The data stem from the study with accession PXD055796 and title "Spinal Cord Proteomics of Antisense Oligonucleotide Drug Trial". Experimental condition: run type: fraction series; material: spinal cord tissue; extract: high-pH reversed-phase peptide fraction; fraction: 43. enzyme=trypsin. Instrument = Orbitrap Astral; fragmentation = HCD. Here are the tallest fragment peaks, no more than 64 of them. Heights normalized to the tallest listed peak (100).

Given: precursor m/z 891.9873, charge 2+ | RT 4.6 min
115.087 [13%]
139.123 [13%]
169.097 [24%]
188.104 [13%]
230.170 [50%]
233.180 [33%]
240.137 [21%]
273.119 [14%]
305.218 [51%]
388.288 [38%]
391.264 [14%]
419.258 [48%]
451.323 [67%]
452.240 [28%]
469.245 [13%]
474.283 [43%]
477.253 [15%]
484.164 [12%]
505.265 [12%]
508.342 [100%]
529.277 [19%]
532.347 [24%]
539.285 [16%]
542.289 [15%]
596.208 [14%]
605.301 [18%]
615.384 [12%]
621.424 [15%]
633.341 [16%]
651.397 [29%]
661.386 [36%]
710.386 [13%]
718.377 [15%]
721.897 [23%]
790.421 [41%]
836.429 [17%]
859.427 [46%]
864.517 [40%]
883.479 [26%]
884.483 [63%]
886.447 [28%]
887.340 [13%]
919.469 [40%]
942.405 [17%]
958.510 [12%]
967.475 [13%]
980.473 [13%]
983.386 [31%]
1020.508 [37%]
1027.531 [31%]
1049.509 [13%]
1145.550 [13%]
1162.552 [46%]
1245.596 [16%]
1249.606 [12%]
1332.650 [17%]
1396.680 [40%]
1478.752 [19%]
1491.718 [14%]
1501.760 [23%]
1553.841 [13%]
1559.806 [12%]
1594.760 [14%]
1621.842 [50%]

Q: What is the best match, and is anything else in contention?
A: (tmtpro)-NLEEEENLGK(tmtpro) (prob. 0.99)

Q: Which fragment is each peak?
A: y2 (508.34); y1 (451.32); cleaved tag (305.22); b1 (419.26); b7 (1162.55); b4 (790.42); y5 (864.52); b5 (919.47); b3 (661.39); parent-17^2 (883.48); b2 (532.35); b9 (1332.65); y3 (621.42); a1 (391.26); b7-17 (1145.55)

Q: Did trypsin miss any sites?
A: No missed cleavages.